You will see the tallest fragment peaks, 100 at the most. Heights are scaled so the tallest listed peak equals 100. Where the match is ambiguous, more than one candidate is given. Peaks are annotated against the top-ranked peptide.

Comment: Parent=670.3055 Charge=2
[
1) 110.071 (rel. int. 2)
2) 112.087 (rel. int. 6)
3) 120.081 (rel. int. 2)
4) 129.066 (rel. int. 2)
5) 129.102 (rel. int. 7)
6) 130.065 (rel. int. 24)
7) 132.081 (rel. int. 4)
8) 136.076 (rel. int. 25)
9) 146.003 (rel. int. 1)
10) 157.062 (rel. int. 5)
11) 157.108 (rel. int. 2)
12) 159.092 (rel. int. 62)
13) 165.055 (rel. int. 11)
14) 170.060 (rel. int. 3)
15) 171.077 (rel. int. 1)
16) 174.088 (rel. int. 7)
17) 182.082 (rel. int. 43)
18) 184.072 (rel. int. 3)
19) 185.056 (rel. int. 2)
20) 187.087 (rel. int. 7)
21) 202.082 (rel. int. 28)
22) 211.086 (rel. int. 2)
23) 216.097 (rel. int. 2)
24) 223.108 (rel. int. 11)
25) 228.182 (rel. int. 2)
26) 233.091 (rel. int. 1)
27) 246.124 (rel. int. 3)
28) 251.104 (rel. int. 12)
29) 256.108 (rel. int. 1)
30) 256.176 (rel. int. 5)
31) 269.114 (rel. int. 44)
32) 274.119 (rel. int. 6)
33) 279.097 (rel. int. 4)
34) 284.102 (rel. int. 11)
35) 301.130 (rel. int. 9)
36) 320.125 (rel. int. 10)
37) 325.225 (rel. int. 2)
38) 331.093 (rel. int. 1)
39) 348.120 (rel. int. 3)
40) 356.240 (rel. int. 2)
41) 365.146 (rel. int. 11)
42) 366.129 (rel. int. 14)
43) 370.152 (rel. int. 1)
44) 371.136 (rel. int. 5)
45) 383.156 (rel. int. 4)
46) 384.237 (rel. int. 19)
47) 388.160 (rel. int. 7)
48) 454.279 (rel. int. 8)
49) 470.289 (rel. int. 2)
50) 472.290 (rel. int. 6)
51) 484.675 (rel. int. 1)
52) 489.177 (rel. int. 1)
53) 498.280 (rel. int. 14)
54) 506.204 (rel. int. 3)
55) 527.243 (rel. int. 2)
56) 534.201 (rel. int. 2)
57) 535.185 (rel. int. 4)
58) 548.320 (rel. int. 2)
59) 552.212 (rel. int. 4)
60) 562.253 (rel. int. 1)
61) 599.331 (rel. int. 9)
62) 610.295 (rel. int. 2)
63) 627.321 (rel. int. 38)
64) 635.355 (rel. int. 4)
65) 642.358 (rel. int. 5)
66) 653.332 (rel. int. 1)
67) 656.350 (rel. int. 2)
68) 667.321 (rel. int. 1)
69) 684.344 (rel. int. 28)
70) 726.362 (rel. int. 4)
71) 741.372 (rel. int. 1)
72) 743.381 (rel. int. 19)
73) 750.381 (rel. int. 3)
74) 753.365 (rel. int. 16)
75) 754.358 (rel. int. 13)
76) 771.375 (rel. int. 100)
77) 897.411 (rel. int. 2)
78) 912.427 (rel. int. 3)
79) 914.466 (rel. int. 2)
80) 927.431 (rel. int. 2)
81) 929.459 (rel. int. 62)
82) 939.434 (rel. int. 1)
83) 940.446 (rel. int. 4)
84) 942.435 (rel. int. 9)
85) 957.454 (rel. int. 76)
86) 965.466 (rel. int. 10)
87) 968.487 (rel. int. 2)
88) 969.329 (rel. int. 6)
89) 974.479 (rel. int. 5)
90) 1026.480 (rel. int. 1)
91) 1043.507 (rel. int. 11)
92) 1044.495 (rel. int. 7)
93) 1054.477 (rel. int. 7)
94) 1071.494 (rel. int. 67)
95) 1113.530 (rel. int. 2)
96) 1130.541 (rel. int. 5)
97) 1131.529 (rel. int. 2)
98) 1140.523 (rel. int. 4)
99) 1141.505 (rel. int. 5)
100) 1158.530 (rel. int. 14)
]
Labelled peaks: 112.087 -> imm. R-NH3 | 136.076 -> imm. Y | 159.092 -> imm. W | 174.088 -> int(NS-CO) | 182.082 -> y1 | 184.072 -> int(NS-H2O) | 202.082 -> int(NS) | 228.182 -> a2 | 246.124 -> int(SW-CO) | 251.104 -> y2-H2O | 256.108 -> int(SW-H2O) | 256.176 -> b2 | 269.114 -> y2 | 274.119 -> int(SW) | 301.130 -> int(WN) | 356.240 -> a3 | 365.146 -> y3-H2O | 366.129 -> y3-NH3 | 370.152 -> int(SWN-H2O) | 383.156 -> y3 | 384.237 -> b3 | 388.160 -> int(SWN) | 498.280 -> b4 | 527.243 -> b9-H2O 2+ | 552.212 -> y4-NH3 | 610.295 -> b5-NH3 | 627.321 -> b5 | 656.350 -> a6 | 667.321 -> b6-NH3 | 684.344 -> b6 | 743.381 -> a7 | 753.365 -> b7-H2O | 771.375 -> b7 | 929.459 -> a8 | 957.454 -> b8 | 1043.507 -> a9 | 1054.477 -> b9-NH3 | 1071.494 -> b9 | 1130.541 -> a10 | 1140.523 -> b10-H2O | 1141.505 -> b10-NH3 | 1158.530 -> b10
Top candidate: RVQNEGSWNSY (very high)
Modifications: none
Molecular formula: C57H82N18O20
Theoretical neutral mass: 1338.5953 Da
Error: +0.9 ppm
Share of listed intensity explained: 76%
Stretches of unproven order: R1-V2

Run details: Source species: Homo sapiens. Conditions of this sample: extract: MHC class I immunoprecipitated peptides. Was there a digestion step? No, the peptides were measured without protease treatment. Acquisition instrument: orbitrap.